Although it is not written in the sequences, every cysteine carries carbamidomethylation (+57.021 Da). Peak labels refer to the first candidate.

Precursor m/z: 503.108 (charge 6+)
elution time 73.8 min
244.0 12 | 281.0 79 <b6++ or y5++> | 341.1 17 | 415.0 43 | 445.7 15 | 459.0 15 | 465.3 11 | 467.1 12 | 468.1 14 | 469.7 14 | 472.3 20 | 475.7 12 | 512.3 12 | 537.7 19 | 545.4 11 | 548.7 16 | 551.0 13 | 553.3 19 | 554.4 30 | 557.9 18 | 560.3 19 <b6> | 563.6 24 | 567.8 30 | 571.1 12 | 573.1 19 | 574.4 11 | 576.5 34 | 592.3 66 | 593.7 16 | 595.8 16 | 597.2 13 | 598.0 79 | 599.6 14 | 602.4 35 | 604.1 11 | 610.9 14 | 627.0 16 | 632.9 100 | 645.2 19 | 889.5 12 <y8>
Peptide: SSKSGLFLPLSSVITSYNENTNLSLKTI (weak)
Measured neutral mass: 3012.604 Da

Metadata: The sample derives from Schizosaccharomyces pombe OY26. Experimental condition: strain: oy26; material: whole cell lysate; extract: in-gel digest with AspN. Digestion of the proteins employed Asp-N. Acquisition: CID on LTQ Orbitrap Elite. Low-resolution MS/MS; allow 0.5 m/z on fragment masses.